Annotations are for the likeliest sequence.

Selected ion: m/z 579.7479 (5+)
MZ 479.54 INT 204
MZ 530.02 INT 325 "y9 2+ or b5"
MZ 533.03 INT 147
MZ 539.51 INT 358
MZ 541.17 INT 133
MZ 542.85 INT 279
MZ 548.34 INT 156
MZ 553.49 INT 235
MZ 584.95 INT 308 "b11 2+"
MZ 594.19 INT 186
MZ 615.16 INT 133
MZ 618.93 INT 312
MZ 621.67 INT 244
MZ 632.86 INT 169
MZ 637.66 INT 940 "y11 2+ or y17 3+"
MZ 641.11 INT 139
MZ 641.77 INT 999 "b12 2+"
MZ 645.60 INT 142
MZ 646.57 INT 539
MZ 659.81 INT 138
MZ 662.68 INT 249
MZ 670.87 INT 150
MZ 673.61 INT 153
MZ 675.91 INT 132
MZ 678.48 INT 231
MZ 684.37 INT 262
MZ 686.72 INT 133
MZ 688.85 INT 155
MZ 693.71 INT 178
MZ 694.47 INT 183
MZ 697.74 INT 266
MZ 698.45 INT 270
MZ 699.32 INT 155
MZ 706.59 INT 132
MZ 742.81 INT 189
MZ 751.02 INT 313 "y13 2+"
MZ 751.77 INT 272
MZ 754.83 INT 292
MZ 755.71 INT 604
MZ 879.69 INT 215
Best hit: DAKSKNARLALLLNLSKTPTRETLIK
Assignment confidence: very likely, 90%
Mods: none | Theoretical neutral mass: 2893.7077 Da | Mass error: -1.6 ppm | Protein match: Eukaryotic translation initiation factor 3 subunit A (tif32, O74760) | Organism: Schizosaccharomyces pombe | Measured neutral mass: 2893.703 Da

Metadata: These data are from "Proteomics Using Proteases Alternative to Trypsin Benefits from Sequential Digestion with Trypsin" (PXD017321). The sample comes from Schizosaccharomyces pombe OY26. Recorded for this sample: strain: oy26; material: whole cell lysate; extract: in-gel digest with AspN. Proteins were proteolysed with Asp-N. Instrument and fragmentation method: LTQ Orbitrap Elite, CID. MS2 resolution: low (0.5 m/z tolerance).